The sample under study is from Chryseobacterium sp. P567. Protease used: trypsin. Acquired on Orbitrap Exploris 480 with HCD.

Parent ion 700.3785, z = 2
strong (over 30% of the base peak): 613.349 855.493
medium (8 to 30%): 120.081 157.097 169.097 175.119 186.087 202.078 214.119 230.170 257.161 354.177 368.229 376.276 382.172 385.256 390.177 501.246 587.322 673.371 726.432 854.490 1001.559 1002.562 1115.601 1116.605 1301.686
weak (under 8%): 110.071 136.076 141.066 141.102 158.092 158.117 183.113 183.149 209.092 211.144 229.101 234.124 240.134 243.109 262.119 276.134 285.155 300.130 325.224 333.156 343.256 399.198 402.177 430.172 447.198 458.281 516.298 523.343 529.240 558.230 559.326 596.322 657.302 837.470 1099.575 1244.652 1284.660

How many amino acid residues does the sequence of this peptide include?
Its length is 13 residues.

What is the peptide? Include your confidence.
VGGANFQIPMPIR (0.99)

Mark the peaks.
- 120.081: Imm-F
- 157.097: b2+
- 158.092: y1-NH3+
- 175.119: y1+
- 183.149: internal IP-CO
- 186.087: internal AN
- 211.144: internal IP
- 214.119: b3+
- 229.101: internal PM
- 234.124: internal NF-CO
- 243.109: internal GAN
- 257.161: a4+
- 262.119: internal NF
- 276.134: internal FQ
- 285.155: b4+
- 300.130: internal GGAN
- 333.156: internal ANF
- 368.229: y3-NH3+
- 382.172: b5-NH3+
- 385.256: y3+
- 390.177: internal NFQ
- 399.198: b5+
- 516.298: y4+
- 529.240: b6-NH3+
- 596.322: y5-NH3+
- 613.349: y5+
- 657.302: b7-NH3+
- 726.432: y6+
- 837.470: y7-NH3+
- 854.490: y7+
- 1001.559: y8+
- 1115.601: y9+